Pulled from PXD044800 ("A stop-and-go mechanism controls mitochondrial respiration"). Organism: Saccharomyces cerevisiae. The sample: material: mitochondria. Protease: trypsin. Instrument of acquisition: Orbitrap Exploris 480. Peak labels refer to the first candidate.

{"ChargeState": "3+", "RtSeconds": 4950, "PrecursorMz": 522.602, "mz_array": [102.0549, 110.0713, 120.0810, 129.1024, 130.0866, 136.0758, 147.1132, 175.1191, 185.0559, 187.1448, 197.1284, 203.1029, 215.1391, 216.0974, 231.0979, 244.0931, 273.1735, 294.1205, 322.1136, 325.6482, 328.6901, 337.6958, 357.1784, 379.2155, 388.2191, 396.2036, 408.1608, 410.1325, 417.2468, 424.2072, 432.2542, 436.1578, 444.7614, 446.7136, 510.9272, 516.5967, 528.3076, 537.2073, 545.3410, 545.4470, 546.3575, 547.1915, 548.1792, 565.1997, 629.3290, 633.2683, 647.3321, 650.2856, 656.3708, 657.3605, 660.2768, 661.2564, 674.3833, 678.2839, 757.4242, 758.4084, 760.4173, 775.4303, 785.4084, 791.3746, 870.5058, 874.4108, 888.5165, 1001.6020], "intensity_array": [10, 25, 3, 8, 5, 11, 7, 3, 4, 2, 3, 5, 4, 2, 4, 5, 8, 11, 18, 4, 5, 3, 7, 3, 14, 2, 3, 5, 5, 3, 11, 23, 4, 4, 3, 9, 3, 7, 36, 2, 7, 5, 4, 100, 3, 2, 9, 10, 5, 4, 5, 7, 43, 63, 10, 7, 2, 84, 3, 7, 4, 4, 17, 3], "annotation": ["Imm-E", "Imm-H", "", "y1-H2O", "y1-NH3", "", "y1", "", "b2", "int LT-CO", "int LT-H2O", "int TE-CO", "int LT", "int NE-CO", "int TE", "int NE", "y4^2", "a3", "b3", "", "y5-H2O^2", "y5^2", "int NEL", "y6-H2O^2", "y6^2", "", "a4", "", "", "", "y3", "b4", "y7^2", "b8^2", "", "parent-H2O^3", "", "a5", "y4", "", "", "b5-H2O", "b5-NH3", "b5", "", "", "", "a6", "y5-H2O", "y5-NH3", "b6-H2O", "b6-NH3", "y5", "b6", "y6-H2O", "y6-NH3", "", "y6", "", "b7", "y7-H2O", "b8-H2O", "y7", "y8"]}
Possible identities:
1. SN(-nh3)HNELLTEIREK 0.70
2. none of these 0.30